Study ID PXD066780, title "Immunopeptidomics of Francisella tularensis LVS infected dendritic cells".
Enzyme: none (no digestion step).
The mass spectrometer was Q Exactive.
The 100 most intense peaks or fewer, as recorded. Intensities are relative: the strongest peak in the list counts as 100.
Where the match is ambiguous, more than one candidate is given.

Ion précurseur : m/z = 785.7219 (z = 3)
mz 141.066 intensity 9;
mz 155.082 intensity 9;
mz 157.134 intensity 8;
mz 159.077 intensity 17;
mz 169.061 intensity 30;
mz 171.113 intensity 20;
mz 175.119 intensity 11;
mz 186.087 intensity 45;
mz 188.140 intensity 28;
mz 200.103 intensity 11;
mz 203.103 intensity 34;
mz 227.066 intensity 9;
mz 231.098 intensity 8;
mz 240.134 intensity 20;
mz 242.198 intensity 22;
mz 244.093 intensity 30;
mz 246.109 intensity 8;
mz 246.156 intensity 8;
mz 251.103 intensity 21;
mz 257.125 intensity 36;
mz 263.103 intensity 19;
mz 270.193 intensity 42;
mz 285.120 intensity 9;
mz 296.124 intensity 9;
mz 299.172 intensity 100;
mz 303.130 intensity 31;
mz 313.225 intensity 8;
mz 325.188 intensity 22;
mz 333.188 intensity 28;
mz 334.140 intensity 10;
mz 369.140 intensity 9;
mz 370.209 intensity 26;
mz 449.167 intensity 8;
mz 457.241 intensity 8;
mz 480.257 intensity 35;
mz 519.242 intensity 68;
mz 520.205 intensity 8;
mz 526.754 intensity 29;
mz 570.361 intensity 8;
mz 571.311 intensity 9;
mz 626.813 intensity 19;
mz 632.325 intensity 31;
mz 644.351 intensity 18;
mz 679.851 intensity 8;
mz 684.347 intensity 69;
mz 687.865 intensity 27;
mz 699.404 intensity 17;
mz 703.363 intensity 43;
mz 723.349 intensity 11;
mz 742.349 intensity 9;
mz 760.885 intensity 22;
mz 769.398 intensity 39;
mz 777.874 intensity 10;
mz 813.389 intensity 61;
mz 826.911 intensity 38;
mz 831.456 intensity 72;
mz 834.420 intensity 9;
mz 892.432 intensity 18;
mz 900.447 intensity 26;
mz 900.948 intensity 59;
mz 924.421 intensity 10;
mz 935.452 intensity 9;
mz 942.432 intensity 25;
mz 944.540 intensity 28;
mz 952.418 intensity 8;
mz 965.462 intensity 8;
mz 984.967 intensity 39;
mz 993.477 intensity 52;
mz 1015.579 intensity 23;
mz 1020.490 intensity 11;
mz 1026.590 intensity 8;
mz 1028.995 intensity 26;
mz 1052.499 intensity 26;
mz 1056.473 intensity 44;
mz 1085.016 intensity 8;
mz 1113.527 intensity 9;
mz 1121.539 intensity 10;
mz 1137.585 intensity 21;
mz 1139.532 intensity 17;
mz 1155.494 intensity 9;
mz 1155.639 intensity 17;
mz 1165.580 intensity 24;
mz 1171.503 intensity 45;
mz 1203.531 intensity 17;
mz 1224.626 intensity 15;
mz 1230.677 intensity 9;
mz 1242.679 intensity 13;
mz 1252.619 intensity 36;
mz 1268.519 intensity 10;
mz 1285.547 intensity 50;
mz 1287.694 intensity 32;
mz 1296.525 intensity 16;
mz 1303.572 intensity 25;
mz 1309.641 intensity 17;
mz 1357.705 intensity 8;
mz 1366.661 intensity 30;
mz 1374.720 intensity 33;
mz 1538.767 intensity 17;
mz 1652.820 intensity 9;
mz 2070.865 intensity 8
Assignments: 519.242 -> y4, 632.325 -> y5, 703.363 -> y6, 831.456 -> y7, 944.540 -> y8, 1015.579 -> y9, 1230.677 -> y11, 1287.694 -> y12, 644.351 -> y12++, 1374.720 -> y13, 687.865 -> y13++, 769.398 -> y14++, 900.447 -> y16++, 993.477 -> y18++, 1028.995 -> y19++, 1121.539 -> y21++, 171.113 -> b2, 299.172 -> b3, 370.209 -> b4, 244.093 -> y2-H2O, 1357.705 -> y13-NH3, 760.885 -> y14-NH3++, 984.967 -> y18-NH3++, 1020.490 -> y19-NH3++, 257.125 -> internal GQA, 313.225 -> internal AIK, 334.140 -> internal GEF, 449.167 -> internal GEFD
Proposed sequence: IGQAGEFDYSGSQAIKALKEEN (prob. 99%)
Modified residues: none | Chemical formula: C102H159N27O37 | Precursor error: +2.1 ppm | Explained intensity: 37% | Precursor neutral mass: 2354.144 Da | Residues the ladder does not order: G5-E6, F7-D8, S12-Q13, K19-N22